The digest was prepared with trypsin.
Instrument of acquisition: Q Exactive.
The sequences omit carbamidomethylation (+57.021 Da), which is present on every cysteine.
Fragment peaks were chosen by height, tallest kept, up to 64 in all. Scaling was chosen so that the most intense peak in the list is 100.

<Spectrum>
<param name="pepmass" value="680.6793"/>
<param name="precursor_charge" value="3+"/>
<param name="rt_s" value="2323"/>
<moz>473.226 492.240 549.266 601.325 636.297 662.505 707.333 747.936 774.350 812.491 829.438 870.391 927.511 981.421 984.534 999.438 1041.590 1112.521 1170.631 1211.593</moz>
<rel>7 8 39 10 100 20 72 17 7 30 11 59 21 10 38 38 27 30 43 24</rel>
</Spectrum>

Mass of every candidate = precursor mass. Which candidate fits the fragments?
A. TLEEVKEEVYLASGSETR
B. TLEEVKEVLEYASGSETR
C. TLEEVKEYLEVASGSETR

B, peptide TLEEVKEVLEYASGSETR. Compare the matched b and y ions: 7 for A, 12 for B and 7 for C.

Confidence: 0.99
Assigned peaks: 473.226 b4, 492.240 y4, 549.266 y5, 636.297 y6, 707.333 y7, 829.438 b7, 870.391 y8, 981.421 y9-H2O, 999.438 y9, 1041.590 b9, 1112.521 y10, 1170.631 b10, 1211.593 y11